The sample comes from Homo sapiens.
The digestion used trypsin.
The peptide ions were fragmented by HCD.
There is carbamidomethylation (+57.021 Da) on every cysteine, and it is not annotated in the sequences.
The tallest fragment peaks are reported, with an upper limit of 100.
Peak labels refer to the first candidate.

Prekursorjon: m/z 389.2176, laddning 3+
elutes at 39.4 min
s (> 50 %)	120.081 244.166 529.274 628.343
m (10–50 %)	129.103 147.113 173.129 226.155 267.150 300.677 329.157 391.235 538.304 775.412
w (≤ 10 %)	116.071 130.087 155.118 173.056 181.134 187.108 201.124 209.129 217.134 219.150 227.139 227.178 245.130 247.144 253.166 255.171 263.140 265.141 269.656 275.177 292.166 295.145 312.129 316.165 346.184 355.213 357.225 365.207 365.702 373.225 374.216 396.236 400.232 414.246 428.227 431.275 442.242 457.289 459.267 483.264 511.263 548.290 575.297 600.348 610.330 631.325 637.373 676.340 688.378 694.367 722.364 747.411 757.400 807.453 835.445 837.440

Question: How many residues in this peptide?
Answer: The peptide has 10 residues.

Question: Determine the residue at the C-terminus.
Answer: Residue: lysine (K).

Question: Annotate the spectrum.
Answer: imm(F) 120.081; y1-18 129.103; y1-17 130.087; y1 147.113; GD internal 173.056; a2 173.129; b2 201.124; FP-28 internal 217.134; VF-28 internal 219.150; y2-18 226.155; y2-17 227.139; y2 244.166; FP internal 245.130; VF internal 247.144; b5^2 265.141; FF-28 internal 267.150; y4^2 269.656; FF internal 295.145; RGD internal 329.157; b3 357.225; y3-18 373.225; y3 391.235; b4-18 396.236; b4 414.246; RGDV internal 428.227; LRGD internal 442.242; y8^2 483.264; b5-18 511.263; b5 529.274; y4 538.304; a6 600.348; b6-18 610.330; b6 628.343; y5 637.373; a7 747.411; b7-18 757.400; b7 775.412

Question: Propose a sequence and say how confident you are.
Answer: SLRGDVFFPK (0.99)

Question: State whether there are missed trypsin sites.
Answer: 1, on the C-terminal side of R3.